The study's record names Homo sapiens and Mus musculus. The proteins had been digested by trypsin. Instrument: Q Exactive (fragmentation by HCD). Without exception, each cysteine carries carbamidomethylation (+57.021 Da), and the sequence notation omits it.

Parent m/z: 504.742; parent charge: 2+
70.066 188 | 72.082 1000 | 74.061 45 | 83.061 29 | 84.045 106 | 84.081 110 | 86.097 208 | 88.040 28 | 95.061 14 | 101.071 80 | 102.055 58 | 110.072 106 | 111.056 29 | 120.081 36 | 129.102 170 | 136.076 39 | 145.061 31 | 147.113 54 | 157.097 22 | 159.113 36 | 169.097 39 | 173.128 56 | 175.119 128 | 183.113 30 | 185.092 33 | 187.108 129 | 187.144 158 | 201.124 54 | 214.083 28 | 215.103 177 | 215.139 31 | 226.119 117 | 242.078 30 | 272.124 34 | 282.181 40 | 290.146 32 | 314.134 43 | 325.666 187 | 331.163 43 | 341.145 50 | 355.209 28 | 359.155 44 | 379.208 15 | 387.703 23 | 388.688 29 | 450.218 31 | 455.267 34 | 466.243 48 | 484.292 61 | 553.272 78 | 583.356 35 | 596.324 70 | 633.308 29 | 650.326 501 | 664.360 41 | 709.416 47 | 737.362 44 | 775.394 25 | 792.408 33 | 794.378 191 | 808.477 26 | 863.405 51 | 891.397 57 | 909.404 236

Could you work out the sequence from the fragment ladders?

The precursor appears at m/z 504.742 with charge 2+; its neutral mass is 1007.469 Da.

The y ladder begins at 19.018 (water plus a proton) and is read from the C-terminus:
y1 175.119: +156.101 = R
y3 379.208: +204.089 = perhaps F + G (order unknown)
y4 466.243: +87.035 = S
y5 553.272: +87.029 = S
y6 650.326: +97.054 = P
y7 737.362: +87.036 = S
y8 794.378: +57.016 = G
y9 909.404: +115.026 = a mass that would fit D
From the final y ion to the full peptide (MH+): 99.07 = V

Reading the b ions from the N-terminus, with a proton (1.007) as the start:
b2 215.103: +214.096 = perhaps D + V (order unknown)
b3 272.124: +57.021 = G
b4 359.155: +87.031 = S

That gives V{115.026}GSPSS{204.089}R; these steps do not settle the rest.

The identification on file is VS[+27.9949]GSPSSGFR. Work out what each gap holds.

- S[+27.9949]: calculated 115.027, observed 115.026
- GF: calculated 204.090, observed 204.089
Calculated mass 1007.467 Da; observed 1007.469 Da.

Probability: 85%
Peak annotations: immonium P at 70.066 | immonium V at 72.082 | immonium F at 120.081 | internal-GS at 145.061 | internal-SP-CO at 157.097 | y1 at 175.119 | internal-SP at 185.092 | a2 at 187.108 | b2 at 215.103 | b3 at 272.124 | y6++ at 325.666 | a4 at 331.163 | b4-H2O at 341.145 | b4 at 359.155 | y3 at 379.208 | y8-H2O++ at 388.688 | y4 at 466.243 | y5 at 553.272 | y6 at 650.326 | y7 at 737.362 | y8 at 794.378 | y9-H2O at 891.397 | y9 at 909.404